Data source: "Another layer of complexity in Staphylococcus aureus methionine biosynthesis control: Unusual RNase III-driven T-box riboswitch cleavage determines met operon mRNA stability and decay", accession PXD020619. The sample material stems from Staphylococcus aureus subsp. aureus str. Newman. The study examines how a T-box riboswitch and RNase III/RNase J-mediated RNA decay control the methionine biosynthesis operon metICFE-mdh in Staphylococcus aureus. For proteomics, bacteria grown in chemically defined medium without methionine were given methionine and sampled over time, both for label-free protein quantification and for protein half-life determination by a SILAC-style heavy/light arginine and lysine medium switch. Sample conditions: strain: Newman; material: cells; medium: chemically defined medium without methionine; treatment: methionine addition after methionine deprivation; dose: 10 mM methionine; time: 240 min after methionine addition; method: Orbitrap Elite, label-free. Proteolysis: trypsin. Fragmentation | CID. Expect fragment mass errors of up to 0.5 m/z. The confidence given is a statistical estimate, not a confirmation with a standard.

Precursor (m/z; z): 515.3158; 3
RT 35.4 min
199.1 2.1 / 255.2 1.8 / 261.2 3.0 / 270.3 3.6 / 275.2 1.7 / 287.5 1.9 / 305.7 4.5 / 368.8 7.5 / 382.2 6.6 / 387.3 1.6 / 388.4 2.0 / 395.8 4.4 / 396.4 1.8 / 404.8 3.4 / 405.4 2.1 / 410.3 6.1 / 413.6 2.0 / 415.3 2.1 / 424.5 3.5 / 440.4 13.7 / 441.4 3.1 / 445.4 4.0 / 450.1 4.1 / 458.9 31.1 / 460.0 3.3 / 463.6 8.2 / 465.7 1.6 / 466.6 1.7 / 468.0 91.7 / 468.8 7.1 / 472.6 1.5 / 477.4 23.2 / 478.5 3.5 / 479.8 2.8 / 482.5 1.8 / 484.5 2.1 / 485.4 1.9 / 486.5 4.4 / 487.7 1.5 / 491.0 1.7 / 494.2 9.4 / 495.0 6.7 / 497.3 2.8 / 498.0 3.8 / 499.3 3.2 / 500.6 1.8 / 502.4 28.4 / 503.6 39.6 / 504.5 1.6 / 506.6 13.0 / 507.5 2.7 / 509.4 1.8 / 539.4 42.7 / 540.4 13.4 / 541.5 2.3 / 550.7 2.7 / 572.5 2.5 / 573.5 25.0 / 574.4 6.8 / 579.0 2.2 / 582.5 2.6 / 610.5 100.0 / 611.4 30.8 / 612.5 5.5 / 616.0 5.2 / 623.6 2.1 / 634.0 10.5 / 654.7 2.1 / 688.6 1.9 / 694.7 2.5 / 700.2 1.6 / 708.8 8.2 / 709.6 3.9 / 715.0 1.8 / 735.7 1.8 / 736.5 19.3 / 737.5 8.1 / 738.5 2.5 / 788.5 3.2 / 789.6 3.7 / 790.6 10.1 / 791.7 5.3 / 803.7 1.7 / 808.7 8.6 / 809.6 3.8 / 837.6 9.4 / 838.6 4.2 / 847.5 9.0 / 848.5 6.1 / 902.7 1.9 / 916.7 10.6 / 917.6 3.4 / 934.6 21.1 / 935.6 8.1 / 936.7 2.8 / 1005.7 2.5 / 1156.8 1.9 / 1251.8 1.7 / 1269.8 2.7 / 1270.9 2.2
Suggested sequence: RIAVVAPTYAGGLKK (prob. 0.99)
PTMs: none
Formula: C71H122N20O18
Theoretical neutral mass: 1542.9246 Da
Precursor error: +0.6 ppm
Explained intensity: 72%
Bonds covered: 11 of 14
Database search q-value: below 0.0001
Organism: Staphylococcus aureus
Order not fixed by the main ion series: I2-V4
Peak annotations:
| m/z | ion |
|---|---|
| 368.8 | y7++ |
| 404.8 | b8++ |
| 440.4 | b4+ |
| 441.4 | b4+ iso1 |
| 445.4 | y4+ |
| 458.9 | y9-H2O++ |
| 463.6 | y14+++ |
| 468.0 | y9++ |
| 477.4 | b9-H2O++ |
| 486.5 | b9++ |
| 502.4 | y5+ |
| 503.6 | y10++ |
| 539.4 | b5+ |
| 540.4 | b5+ iso1 |
| 573.5 | y6+ |
| 574.4 | y6+ iso1 |
| 579.0 | b12++ |
| 582.5 | a6+ |
| 610.5 | b6+ |
| 611.4 | b6+ iso1 |
| 694.7 | y14++ |
| 736.5 | y7+ |
| 737.5 | y7+ iso1 |
| 790.6 | b8-H2O+ |
| 791.7 | b8-H2O+ iso1 |
| 808.7 | b8+ |
| 809.6 | b8+ iso1 |
| 837.6 | y8+ |
| 838.6 | y8+ iso1 |
| 934.6 | y9+ |
| 935.6 | y9+ iso1 |
| 1005.7 | y10+ |
| 1269.8 | b13+ |
| 1270.9 | b13+ iso1 |